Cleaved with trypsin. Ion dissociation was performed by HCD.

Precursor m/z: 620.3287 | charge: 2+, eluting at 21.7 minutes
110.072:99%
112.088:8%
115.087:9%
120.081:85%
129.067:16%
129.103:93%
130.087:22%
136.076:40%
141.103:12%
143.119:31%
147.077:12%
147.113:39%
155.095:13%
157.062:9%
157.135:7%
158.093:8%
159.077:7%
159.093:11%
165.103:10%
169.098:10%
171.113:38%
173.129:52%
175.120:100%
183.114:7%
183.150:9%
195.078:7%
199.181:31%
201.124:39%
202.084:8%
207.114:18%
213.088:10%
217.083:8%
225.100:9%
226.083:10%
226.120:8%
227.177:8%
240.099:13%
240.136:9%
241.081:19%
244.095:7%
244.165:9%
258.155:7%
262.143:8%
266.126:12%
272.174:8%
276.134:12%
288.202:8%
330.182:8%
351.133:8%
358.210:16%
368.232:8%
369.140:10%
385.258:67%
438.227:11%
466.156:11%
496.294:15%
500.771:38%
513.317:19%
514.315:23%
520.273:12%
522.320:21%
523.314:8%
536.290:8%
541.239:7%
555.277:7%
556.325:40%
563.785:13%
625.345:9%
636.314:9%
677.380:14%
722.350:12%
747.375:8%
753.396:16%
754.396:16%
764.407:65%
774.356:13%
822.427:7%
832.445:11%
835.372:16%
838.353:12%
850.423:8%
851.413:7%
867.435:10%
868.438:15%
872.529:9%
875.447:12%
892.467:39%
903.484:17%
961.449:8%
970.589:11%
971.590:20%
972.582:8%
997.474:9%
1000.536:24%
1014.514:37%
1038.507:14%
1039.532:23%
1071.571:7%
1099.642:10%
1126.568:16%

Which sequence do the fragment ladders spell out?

Precursor at m/z 620.3287 and 2+, hence neutral mass 1238.643 Da.

Reading the y ions from the C-terminus, with water plus a proton (19.018) as the start:
y1 147.113: +128.095 = K
y3 358.210: +211.097 = tentatively N + P, order unknown
y4 514.315: +156.105 = R
y5 677.380: +163.065 = Y
y6 764.407: +87.027 = S
y7 892.467: +128.060 = Q
y8 1039.532: +147.065 = F
y9 1126.568: +87.036 = S
Gap between the last y ion and the whole peptide (MH+): 113.08 = L/I

Partial sequence: LSFQSYR[211.097]K. I and L are not distinguished.

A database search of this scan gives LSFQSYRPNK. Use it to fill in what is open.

211.097 = PN (calculated 211.096)
Whole peptide: calculated 1238.641 Da, measured 1238.643.

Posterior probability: 0.99
Peaks accounted for: y1+ 147.113, y3+ 358.210, y4+ 514.315, y5+ 677.380, y6+ 764.407, y7+ 892.467, y8+ 1039.532, y8++ 520.273, y9+ 1126.568, y9++ 563.785, b2+ 201.124, y1-H2O+ 129.103, y1-NH3+ 130.087, y6-NH3+ 747.375, y7-NH3+ 875.447, y7-NH3++ 438.227, y9-NH3++ 555.277, b2-H2O+ 183.114, b3-H2O+ 330.182, a2+ 173.129, imm(R-NH3) 112.088, imm(F) 120.081, imm(Y) 136.076